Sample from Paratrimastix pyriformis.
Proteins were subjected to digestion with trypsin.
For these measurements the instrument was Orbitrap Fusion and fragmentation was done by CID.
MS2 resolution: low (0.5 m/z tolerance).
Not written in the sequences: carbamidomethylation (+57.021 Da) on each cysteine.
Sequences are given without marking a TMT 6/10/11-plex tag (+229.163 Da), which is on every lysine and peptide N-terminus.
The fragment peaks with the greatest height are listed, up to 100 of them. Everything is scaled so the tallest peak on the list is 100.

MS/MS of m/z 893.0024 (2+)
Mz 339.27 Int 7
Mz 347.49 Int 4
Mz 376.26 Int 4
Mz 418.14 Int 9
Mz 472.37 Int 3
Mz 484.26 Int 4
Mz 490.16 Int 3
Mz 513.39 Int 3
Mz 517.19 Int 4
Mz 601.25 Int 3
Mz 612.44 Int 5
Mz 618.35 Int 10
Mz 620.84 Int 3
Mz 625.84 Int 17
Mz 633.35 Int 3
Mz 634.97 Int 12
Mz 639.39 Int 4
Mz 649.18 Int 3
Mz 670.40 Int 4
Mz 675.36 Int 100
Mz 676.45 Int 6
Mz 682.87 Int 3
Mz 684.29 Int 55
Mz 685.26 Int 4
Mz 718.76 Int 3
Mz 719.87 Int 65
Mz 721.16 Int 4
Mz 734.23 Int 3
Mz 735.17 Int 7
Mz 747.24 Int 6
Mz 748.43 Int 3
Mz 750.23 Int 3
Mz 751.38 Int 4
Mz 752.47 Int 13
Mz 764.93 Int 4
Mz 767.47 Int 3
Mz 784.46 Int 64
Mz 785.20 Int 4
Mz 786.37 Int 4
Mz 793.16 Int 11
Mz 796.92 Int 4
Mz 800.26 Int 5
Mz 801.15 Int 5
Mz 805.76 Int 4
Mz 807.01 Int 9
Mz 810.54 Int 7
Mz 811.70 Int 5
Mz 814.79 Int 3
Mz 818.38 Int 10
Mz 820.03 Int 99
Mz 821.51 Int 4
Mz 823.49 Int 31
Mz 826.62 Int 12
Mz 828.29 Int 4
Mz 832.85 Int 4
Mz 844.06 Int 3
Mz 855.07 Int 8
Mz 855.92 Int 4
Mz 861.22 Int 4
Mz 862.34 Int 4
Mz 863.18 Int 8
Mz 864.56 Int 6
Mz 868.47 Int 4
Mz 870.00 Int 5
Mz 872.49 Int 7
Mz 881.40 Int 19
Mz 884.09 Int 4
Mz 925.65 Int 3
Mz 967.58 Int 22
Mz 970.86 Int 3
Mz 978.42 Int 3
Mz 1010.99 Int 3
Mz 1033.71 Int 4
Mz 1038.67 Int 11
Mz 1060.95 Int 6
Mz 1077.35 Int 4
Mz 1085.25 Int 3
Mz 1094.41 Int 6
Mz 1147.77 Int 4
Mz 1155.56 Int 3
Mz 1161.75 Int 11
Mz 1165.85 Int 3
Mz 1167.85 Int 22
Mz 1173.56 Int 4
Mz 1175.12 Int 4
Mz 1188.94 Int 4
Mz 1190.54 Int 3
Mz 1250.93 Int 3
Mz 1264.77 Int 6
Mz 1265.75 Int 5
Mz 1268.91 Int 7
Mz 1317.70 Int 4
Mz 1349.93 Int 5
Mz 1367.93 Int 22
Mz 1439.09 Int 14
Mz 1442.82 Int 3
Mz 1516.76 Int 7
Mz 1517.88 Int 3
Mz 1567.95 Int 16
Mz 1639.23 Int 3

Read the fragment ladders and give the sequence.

For precursor m/z 893.0024 and charge 2+: neutral mass 1783.990 Da.

y series, C-terminal residue first, counted from water plus a proton (19.018):
y? 418.14: +399.12 = an unresolved gap
y? 517.19: +99.05 = V
y? 618.35: +101.16 = T
y? 747.24: +128.89 = E
y? 818.38: +71.14 = A
y? 1173.56: +355.18 = an unresolved gap
y? 1442.82: +269.26 = tentatively L/I + R, order unknown
From the final y ion to the full peptide (MH+): 342.18 = L/I with the terminal +229.16

Series: b; read from: N-terminus; start: a proton (1.007):
b? 513.39: +512.38 = tentatively P + W, after taking off the terminal +229.16, order unknown
b? 612.44: +99.05 = V
b? 868.47: +256.03 = maybe Q + Q
b? 967.58: +99.11 = V
b? 1038.67: +71.09 = A
b? 1167.85: +129.18 = E
b? 1268.91: +101.06 = T
b? 1367.93: +99.02 = V
b? 1439.09: +71.16 = A
b? 1567.95: +128.86 = E
What is left from the last b ion to MH+ less water: 199.04 = tentatively A + Q, order unknown

Given the precursor mass, the b ion at 513.39 and the y ion at 1442.82 break bonds that are 170.21 apart: tentatively A + V, or G + L/I, order unknown

From these steps alone: L[170.21]V[256.03]VAETVAE[199.04]. L = Leu or Ile.

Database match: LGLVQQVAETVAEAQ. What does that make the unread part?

GL accounts for the 170.21 gap (calc. 170.106).
QQ accounts for the 256.03 gap (calc. 256.117).
AQ accounts for the 199.04 gap (calc. 199.096).
Calculated mass 1783.988 Da; observed 1783.990 Da.

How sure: 99%
Fragment ions: 967.58: b7, 1167.85: b9, 1367.93: b11, 1567.95: b13, 1439.09: b12, 1038.67: b8, 618.35: y6, 818.38: y8, 418.14: y4, 1268.91: b10, 747.24: y7, 612.44: b4, 1349.93: b11-H2O, 868.47: b6, 1173.56: y11, 517.19: y5, 1442.82: y14, 513.39: b3, 1155.56: y11-H2O, 601.25: y6-NH3, 748.43: y7 iso1